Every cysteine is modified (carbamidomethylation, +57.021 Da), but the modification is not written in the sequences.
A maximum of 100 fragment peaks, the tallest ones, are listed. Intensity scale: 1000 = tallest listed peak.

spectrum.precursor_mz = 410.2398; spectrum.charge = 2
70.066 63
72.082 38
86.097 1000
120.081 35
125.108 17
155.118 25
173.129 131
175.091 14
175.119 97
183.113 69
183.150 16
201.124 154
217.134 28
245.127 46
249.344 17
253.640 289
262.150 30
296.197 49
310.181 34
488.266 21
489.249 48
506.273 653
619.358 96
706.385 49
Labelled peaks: 86.097 is imm(L/I), 506.273 is y4, 253.640 is y4²⁺, 201.124 is b2, 173.129 is a2, 175.119 is y1, 619.358 is y5, 183.113 is b2-H2O, 70.066 is imm(P), 296.197 is b3-H2O, 706.385 is y6, 489.249 is y4-NH3, 245.127 is y2-NH3, 120.081 is imm(F), 310.181 is y5²⁺, 262.150 is y2, 488.266 is y4-H2O
Best match: LSLPFSR
Estimated confidence: 0.99
Close rivals: none
Molecular formula: C38H62N10O10
Explained intensity: 95%
Cleavages seen: 5 of 6
Protein: Acyl-CoA hydratase (FRAAL0884, Q0RSB3)
Neutral mass: 818.465 Da
Residues whose order the peaks leave open: P4-F5

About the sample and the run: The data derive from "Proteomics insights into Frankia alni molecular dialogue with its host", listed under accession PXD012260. Derived from Frankia alni ACN14a. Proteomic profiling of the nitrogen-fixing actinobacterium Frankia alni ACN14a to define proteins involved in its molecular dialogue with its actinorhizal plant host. Conditions of this sample: strain: ACN14a. Protease: trypsin. Spectrometer: Q Exactive.